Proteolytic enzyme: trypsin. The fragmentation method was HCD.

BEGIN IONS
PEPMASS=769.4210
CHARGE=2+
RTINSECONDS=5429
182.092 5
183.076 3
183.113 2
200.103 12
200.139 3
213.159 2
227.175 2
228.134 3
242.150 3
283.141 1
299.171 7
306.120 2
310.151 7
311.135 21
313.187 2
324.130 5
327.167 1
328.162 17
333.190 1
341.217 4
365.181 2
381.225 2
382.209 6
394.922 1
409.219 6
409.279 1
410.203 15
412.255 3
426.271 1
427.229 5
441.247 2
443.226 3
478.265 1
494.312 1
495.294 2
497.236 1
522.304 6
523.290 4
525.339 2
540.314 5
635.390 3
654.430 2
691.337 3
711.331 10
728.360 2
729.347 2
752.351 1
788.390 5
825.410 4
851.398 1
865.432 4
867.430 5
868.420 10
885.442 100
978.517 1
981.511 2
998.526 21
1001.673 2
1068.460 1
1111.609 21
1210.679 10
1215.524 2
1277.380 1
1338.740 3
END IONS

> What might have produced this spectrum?
QAQVLLPPSQSVDR
Assignment confidence: high, 99%
Close rivals: none close

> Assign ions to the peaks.
182.092 [b2-18]; 183.076 [b2-17]; 200.103 [b2]; 200.139 [internal QV-28]; 213.159 [internal VL]; 227.175 [internal LL]; 228.134 [internal QV]; 299.171 [internal AQV]; 310.151 [b3-18]; 311.135 [b3-17]; 328.162 [b3]; 341.217 [internal QVL]; 409.219 [b4-18]; 410.203 [b4-17]; 412.255 [internal AQVL]; 427.229 [b4]; 443.226 [y8(2+)]; 497.236 [internal PPSQS]; 522.304 [b5-18]; 523.290 [b5-17]; 540.314 [b5]; 635.390 [b6-18]; 691.337 [y6]; 788.390 [y7]; 867.430 [y8-18]; 868.420 [y8-17]; 885.442 [y8]; 998.526 [y9]; 1111.609 [y10]; 1210.679 [y11]; 1338.740 [y12]

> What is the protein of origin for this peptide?
Magnesium-chelatase 67 kDa subunit (bchD, Q93SW0), residues 478 to 491.

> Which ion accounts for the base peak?
m/z 885.442 is identified as y8, representing the last 8 residues (PPSQSVDR), charge 1+.

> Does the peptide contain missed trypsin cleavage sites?
No.